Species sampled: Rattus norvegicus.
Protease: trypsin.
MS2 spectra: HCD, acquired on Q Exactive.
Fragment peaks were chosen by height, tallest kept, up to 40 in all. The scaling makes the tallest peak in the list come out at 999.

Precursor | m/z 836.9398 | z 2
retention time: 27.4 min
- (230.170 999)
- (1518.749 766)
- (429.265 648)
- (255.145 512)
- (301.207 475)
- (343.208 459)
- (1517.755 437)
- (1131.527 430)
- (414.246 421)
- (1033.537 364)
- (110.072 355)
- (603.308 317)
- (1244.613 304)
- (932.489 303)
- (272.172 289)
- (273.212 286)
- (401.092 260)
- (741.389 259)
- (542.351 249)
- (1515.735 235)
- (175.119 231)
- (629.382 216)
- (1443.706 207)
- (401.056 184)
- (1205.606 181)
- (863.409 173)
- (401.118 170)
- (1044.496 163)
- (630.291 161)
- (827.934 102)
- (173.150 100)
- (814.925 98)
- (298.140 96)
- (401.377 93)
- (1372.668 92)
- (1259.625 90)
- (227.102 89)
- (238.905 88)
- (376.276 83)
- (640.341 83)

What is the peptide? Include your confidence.
(tmt)-AQLSSSETPEAAPR
Posterior probability: 99%

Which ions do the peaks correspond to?
y1 175.119; int PE 227.102; intact tag 230.170; y2-NH3 255.145; y2 272.172; a1 273.212; int PEA 298.140; b1 301.207; y3 343.208; y4 414.246; b2 429.265; b3 542.351; b4 629.382; y6 640.341; y7 741.389; prec-H2O(2+) 827.934; b7 932.489; b8 1033.537; y10 1044.496; y11 1131.527; y12 1244.613; b10 1259.625; y13 1372.668

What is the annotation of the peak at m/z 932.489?
m/z 932.489 is labelled b7, which refers to the first 7 residues (AQLSSSE), charge 1+.